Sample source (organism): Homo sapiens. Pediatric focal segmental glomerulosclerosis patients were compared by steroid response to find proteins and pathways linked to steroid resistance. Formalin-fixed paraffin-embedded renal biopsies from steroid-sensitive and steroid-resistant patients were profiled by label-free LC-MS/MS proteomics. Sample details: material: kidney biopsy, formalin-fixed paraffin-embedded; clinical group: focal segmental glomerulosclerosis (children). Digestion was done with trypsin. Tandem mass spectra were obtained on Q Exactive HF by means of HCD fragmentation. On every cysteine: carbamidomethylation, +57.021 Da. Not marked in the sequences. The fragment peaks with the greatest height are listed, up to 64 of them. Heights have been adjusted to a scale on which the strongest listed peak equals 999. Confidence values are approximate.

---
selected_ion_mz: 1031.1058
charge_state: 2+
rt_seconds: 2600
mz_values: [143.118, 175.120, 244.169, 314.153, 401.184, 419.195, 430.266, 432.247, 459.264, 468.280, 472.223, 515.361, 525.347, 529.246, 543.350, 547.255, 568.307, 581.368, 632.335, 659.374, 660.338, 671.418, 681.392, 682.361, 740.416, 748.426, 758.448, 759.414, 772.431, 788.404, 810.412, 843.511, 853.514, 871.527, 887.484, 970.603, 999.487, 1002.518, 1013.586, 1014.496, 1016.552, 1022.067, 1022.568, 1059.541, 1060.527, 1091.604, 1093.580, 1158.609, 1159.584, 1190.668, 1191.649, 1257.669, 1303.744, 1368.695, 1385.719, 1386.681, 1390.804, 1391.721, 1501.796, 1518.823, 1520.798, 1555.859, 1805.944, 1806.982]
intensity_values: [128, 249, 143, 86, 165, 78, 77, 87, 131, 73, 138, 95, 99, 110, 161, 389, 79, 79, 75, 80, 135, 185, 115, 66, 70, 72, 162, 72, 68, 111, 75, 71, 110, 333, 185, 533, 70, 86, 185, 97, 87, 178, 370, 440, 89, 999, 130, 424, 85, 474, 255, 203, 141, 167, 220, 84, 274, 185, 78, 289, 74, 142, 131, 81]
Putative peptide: K[+14.0157]ISSIQSIVPALEIANAHR
How sure: 0.90
Mods: methylation on K1; Monoisotopic mass: 2060.1742 Da; Matched intensity: 45%; Bonds covered: 10 of 18; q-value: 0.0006; From protein: 60 kDa heat shock protein, mitochondrial (HSPD1, P10809); Organism: Homo sapiens; Observed mass: 2060.197 Da; Order not fixed by the main ion series: K1-S4, P10-L12, A15-H18
Fragment assignments: 175.120: y1, 430.266: b4, 515.361: a5, 525.347: b5-H2O, 543.350: b5, 568.307: y5, 671.418: b6, 681.392: y6, 740.416: b7-H2O, 758.448: b7, 810.412: y7, 853.514: b8-H2O, 871.527: b8, 970.603: b9, 1022.568: prec-NH3(2+), 1091.604: y10, 1190.668: y11, 1303.744: y12, 1390.804: y13, 1501.796: y14-NH3, 1518.823: y14